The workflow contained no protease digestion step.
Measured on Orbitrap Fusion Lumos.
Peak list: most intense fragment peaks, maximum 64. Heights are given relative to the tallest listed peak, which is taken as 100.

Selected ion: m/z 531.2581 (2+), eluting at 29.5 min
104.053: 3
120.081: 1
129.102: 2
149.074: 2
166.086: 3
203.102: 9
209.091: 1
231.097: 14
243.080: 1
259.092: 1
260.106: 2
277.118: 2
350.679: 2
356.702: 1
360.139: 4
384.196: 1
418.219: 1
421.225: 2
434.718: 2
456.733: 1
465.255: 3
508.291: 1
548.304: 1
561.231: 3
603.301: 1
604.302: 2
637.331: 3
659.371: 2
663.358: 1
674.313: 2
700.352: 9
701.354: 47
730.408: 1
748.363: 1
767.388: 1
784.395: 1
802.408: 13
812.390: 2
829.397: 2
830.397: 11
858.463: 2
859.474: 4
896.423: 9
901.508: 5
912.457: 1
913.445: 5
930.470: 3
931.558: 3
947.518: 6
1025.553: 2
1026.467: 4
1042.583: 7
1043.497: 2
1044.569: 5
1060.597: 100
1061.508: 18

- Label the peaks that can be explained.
  104.05 = imm M, 120.08 = imm F, 166.09 = y(1), 243.08 = b(2)-NH3, 260.11 = b(2), 277.12 = y(2)-H2O, 384.20 = b(6)++, 456.73 = y(7)-H2O++, 561.23 = y(4), 674.31 = y(5), 767.39 = b(6), 784.40 = y(6)-H2O, 802.41 = y(6), 896.42 = b(7), 912.46 = y(7)-H2O, 913.45 = y(7)-NH3, 930.47 = y(7), 1061.51 = precursor

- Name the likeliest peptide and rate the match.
  MQKIHEEF, 99%
Looks chimeric with: TEEPGQRGW (2+), giving 231.10 = b(2), 360.14 = b(3), 418.22 = y(3), 603.30 = y(5), 700.35 = y(6), 829.40 = y(7)